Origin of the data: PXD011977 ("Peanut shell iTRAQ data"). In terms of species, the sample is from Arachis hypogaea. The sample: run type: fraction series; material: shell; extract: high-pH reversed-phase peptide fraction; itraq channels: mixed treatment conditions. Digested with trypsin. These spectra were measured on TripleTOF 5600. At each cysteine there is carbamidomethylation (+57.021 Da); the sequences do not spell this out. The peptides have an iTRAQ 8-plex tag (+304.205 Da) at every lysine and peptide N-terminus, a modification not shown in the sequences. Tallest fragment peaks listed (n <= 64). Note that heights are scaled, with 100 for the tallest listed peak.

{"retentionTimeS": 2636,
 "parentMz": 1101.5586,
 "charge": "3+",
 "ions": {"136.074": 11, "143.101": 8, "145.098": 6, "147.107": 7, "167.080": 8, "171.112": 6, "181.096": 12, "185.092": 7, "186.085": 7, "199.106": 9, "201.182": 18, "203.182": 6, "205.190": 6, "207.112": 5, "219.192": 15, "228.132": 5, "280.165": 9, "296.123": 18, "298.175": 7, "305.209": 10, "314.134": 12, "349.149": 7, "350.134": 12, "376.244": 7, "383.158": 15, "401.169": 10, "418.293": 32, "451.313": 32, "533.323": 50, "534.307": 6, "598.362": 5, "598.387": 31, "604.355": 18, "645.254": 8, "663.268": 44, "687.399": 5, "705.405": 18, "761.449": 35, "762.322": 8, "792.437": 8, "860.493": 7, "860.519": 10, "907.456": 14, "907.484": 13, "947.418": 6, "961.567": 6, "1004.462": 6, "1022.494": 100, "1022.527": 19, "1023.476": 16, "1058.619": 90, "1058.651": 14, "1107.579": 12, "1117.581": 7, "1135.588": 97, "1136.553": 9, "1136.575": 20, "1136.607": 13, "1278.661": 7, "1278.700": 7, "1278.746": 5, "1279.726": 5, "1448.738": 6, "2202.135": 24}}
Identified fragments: 451.313 -> y1 +K; 598.387 -> y2 +F; 761.449 -> y3 +Y; 860.519 -> y4 +V; 961.567 -> y5 +T; 1058.619 -> y6 +P; 1278.700 -> y8 +GY; 418.293 -> b1 +L; 533.323 -> b2 +D; 604.355 -> b3 +A; 705.405 -> b4 +T; 792.437 -> b5 +S; 907.456 -> b6 +N[Deamidated]; 1022.494 -> b7 +D; 1135.588 -> b8 +I; 687.399 -> b4-H2O; 1117.581 -> b8-H2O; 1107.579 -> a8; 167.080 -> int. PS-H2O; 171.112 -> int. PT-CO; 181.096 -> int. PT-H2O; 185.092 -> int. PS; 186.085 -> int. QG; 199.106 -> int. PT; 228.132 -> int. VQ; 280.165 -> int. IPS-H2O; 296.123 -> int. PSE-H2O; 298.175 -> int. IPS; 314.134 -> int. PSE; 349.149 -> int. QGY; 350.134 -> int. SFD; 401.169 -> int. PSES; 136.074 -> Y immonium
Proposed sequence: LDATSN[Deamidated]DIPSESFDVQGYPTVYFK, 99%
Modifications: deamidation on N6 | Chemical formula: C136[13C]14H224N32[15N]2O49 | Intensity explained: 67% | Backbone bonds with an ion: 15 of 23 | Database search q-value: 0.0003 | Order taken from the database: P9-Q16, G17-Y18